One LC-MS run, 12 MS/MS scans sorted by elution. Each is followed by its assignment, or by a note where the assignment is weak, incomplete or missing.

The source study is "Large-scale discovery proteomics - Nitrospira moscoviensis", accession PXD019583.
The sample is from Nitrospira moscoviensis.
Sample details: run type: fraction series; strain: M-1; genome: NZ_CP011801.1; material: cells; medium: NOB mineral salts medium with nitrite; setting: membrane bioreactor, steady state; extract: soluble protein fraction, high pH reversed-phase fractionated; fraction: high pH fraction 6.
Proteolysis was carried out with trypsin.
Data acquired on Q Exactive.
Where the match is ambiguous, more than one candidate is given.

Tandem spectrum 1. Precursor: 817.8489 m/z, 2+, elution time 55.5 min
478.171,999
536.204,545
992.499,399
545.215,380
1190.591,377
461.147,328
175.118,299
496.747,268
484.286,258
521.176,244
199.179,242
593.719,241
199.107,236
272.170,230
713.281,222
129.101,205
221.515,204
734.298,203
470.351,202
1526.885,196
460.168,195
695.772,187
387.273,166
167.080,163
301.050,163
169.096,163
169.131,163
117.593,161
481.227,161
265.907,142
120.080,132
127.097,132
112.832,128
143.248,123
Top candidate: no confident match

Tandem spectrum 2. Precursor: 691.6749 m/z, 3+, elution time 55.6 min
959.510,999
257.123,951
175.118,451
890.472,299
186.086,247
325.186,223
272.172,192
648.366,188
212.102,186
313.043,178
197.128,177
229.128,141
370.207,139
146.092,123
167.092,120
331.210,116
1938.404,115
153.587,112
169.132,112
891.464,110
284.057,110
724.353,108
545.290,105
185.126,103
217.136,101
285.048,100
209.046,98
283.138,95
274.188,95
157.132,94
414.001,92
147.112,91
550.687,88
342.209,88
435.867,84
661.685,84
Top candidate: none found

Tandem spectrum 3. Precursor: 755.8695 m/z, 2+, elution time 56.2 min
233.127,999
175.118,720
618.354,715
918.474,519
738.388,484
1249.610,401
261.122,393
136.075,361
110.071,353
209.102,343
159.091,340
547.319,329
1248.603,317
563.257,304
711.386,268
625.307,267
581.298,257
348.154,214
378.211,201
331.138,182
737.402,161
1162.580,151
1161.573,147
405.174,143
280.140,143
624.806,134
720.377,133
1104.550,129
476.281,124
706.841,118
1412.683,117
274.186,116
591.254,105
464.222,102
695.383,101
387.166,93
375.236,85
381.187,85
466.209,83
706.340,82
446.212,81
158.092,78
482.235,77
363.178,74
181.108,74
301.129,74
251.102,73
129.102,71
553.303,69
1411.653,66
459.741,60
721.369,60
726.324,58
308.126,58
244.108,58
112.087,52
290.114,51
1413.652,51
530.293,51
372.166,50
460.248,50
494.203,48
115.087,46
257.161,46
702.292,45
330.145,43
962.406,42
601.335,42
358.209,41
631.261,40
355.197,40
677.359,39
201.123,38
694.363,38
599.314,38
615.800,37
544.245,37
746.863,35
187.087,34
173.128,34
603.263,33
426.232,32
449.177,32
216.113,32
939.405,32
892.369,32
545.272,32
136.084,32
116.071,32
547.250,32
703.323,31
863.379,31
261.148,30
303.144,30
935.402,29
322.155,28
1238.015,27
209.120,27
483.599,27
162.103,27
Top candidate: unknown

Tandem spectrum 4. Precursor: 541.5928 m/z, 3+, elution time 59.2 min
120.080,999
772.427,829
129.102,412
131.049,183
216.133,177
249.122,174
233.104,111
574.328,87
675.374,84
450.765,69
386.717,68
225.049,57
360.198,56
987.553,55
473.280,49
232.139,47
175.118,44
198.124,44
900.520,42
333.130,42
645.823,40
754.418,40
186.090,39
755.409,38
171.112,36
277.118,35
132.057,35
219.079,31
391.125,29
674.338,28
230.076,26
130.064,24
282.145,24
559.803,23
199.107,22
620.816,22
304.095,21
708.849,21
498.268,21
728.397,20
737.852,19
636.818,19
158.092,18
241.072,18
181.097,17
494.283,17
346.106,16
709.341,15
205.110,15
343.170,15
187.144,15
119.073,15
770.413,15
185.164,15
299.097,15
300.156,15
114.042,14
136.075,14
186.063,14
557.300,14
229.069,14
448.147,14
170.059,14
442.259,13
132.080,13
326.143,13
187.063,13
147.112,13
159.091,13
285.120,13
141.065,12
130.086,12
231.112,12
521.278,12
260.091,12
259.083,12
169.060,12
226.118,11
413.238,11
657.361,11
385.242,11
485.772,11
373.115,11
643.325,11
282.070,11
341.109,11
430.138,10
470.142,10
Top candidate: no peptide assigned

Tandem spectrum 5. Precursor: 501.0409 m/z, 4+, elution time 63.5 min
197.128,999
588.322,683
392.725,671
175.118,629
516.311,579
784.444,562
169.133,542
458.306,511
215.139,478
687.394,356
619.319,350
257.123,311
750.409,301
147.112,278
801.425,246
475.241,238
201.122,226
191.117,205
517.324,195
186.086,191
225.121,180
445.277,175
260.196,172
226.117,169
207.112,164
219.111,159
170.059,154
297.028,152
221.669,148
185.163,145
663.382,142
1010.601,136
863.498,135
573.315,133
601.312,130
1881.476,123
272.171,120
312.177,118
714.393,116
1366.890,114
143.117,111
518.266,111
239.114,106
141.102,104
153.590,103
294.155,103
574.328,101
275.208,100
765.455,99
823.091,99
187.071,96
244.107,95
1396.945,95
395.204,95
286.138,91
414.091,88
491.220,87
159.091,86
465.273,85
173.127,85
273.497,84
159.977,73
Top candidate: GSVVEGIVLHHLKDLEKK
Estimated probability: 0.90
Modifications: none
Molecular formula: C90H153N25O26
Matched intensity: 8%
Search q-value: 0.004
Taxon: Nitrospira moscoviensis
Fragment matches:
y1	147.11
b3-H2O	226.12
y2	275.21
y4	517.32
y9^2	574.33
y13^2	765.46
y8	1010.60

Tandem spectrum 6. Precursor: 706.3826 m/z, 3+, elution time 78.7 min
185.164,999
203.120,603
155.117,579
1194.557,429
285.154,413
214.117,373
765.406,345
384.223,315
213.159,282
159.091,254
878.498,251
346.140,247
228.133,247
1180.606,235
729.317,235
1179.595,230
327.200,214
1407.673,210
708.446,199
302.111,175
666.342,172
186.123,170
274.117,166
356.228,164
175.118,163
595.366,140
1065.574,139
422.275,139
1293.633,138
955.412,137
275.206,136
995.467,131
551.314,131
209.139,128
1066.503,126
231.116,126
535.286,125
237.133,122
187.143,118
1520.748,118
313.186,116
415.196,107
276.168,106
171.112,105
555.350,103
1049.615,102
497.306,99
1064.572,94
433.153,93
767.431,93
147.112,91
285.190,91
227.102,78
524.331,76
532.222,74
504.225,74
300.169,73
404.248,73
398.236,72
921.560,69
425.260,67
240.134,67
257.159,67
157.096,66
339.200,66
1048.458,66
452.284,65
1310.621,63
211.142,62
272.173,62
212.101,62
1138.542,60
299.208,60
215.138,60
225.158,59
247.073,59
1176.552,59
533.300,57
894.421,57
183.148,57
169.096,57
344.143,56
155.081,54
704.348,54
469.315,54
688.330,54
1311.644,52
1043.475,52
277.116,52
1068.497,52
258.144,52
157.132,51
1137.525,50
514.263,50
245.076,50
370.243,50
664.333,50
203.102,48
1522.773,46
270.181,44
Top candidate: none found
A peptide near this m/z would explain some peaks: IVGGVAVINVGAATETEMKEK, charge 3, m/z 706.05; its peaks: y1 147.11, b2 213.16, b3 270.18, b4 327.20, y3 404.25, b6 497.31, y5 664.33, y7 894.42, y8 995.47, y9 1066.50, y12 1293.63, y13 1407.67

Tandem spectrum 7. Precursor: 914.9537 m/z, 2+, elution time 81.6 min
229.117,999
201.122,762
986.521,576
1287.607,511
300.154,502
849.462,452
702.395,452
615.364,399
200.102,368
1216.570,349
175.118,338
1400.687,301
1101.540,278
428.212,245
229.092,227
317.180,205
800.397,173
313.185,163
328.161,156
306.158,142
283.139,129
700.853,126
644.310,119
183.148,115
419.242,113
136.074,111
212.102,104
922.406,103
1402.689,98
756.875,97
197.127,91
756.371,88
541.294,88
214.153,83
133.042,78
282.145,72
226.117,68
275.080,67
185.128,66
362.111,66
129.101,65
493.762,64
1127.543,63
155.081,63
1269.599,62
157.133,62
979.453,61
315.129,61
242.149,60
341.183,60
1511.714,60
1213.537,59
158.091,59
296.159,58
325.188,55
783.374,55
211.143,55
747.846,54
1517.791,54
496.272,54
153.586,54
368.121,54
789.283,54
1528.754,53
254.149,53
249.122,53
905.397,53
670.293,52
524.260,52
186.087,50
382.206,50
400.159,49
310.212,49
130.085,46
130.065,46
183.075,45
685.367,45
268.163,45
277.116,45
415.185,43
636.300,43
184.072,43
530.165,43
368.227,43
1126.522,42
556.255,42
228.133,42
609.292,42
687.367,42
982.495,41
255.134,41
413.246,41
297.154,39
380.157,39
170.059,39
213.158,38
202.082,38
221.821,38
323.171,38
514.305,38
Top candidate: unidentified

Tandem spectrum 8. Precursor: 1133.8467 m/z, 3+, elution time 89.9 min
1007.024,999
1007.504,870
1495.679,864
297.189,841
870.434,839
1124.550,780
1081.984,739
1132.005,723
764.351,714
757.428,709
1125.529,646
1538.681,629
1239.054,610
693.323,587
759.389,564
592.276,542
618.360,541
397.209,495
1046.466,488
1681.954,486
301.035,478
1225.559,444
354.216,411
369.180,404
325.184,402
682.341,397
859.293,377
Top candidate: GGPLGEGEVEGGVVSC(cam)PWHGWQFNVATGEC(cam)VK
Estimated probability: 0.60
Fragment matches:
a4	297.19
b4	325.18
int(PLGE)	397.21
y5	592.28
y6	693.32
y7	764.35
y18^2	1081.98
y10	1124.55
y13	1495.68

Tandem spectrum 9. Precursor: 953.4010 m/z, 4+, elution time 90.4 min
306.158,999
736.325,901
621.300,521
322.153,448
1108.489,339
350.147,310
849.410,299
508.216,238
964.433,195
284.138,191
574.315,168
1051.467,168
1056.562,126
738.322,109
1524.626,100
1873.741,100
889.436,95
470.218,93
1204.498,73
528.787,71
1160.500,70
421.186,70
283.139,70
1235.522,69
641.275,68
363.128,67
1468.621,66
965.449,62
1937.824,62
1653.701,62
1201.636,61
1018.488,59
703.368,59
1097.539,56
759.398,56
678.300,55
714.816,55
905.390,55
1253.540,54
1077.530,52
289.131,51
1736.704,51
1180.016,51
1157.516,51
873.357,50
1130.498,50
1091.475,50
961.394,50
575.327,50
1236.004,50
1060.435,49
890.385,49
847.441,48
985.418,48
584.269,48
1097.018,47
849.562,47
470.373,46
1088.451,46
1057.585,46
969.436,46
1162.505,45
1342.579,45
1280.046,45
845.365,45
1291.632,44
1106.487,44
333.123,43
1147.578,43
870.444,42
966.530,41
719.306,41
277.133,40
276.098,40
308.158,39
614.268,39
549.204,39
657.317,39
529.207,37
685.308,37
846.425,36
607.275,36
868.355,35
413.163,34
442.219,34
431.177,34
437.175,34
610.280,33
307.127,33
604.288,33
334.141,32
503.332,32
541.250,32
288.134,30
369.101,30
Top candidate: unassigned

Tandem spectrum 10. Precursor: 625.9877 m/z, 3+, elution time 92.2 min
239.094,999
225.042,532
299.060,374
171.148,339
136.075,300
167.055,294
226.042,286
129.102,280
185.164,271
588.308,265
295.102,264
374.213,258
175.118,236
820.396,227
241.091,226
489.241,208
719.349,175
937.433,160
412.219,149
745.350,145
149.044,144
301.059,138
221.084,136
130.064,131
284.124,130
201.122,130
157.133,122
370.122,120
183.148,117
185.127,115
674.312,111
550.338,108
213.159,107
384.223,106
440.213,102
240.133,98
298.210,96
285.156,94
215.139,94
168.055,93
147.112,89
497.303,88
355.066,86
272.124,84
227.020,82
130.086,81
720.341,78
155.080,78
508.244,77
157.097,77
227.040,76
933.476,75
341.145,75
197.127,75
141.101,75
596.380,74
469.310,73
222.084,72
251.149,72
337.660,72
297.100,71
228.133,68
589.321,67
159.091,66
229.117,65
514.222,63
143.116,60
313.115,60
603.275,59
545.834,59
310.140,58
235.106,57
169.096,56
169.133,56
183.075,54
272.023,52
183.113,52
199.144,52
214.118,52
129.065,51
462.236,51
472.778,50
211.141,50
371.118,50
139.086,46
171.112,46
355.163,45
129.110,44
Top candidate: VVPADGVYAAITMVDAQR
Estimated probability: 0.90
Modifications: none
Molecular formula: C82H134N22O26S
Matched intensity: 19%
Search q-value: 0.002
Taxon: Nitrospira moscoviensis
Fragment matches:
immonium Y	136.08
a2	171.15
y1	175.12
b2	199.14
y3	374.21
y4	489.24
y5	588.31
y6	719.35
y7	820.40
y8	933.48

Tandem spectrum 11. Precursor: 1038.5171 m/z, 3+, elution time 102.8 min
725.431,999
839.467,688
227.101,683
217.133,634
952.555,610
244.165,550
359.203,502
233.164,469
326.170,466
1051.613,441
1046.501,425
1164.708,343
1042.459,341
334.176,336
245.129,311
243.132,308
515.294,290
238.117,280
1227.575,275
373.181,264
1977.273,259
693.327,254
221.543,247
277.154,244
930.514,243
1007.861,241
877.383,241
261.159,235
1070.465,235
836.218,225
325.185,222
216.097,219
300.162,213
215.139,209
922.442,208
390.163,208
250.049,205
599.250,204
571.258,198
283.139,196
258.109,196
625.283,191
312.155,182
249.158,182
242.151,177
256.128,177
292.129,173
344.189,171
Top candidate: unidentified

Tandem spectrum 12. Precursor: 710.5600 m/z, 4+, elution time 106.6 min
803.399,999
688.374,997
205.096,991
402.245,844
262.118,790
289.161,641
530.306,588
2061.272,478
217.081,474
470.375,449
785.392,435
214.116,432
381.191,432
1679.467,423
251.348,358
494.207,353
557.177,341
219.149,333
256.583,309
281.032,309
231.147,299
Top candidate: none found